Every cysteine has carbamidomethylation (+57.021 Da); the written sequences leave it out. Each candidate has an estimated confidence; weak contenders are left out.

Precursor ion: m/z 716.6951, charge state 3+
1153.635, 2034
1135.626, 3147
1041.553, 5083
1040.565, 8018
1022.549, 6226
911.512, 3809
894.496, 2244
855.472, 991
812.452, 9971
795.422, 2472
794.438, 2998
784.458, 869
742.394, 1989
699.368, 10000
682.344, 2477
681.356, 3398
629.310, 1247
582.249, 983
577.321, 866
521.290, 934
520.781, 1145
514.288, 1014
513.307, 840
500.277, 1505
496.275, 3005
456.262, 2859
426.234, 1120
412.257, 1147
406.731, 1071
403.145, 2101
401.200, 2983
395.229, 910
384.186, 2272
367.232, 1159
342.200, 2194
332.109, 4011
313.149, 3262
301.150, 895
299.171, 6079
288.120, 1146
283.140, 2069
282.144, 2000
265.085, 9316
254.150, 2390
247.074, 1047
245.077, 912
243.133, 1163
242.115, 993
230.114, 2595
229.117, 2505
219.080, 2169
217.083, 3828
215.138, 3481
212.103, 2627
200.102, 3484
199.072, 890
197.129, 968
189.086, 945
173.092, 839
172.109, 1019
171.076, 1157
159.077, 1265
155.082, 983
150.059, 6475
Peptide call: QAVITGELVEIITGATASEDM, 0.99
Molecular formula: C91H154N22O35S
Theoretical neutral mass: 2147.0668 Da
Mass error: -1.5 ppm
Bonds covered: 11 of 20
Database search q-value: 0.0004
Species: Verticillium dahliae
Neutral mass: 2147.063 Da
Order not fixed by the main ion series: Q1-A2, G6-E7, I12-E19
Identified fragments: 150.059 (y1) | 155.082 (AT-H2O internal) | 159.077 (TG internal) | 172.109 (a2) | 173.092 (AT internal) | 189.086 (SE-CO internal) | 197.129 (IT-H2O internal) | 199.072 (SE-H2O internal) | 200.102 (b2) | 212.103 (TGA-H2O internal) | 215.138 (IT internal) | 217.083 (SE internal) | 229.117 (VE internal) | 230.114 (TGA internal) | 243.133 (EL internal) | 245.077 (ED internal) | 247.074 (y2-H2O) | 265.085 (y2) | 282.144 (b3-NH3) | 288.120 (TGE internal) | 299.171 (b3) | 301.150 (GATA internal) | 332.109 (SED internal) | 342.200 (ELV internal) | 395.229 (b4-NH3) | 401.200 (ITGE internal) | 403.145 (ASED internal) | 412.257 (b4) | 496.275 (b5-NH3) | 513.307 (b5) | 681.356 (b7-H2O) | 682.344 (b7-NH3) | 699.368 (b7) | 784.458 (a8) | 794.438 (b8-H2O) | 795.422 (b8-NH3) | 812.452 (b8) | 894.496 (b9-NH3) | 911.512 (b9) | 1022.549 (b10-H2O) | 1040.565 (b10) | 1135.626 (b11-H2O) | 1153.635 (b11)

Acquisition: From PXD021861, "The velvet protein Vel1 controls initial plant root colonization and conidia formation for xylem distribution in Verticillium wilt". Taxonomy: Verticillium dahliae JR2. Recorded for this sample: strain: JR2; material: mycelium; medium: potato dextrose medium; time: 72 h growth; extract: GFP-Trap affinity pull-down. Enzymatic digestion was performed using trypsin. The experiment used Q Exactive HF as its mass spectrometer. Multiply charged fragments may be listed at their singly charged m/z, since the data were charge-deconvoluted.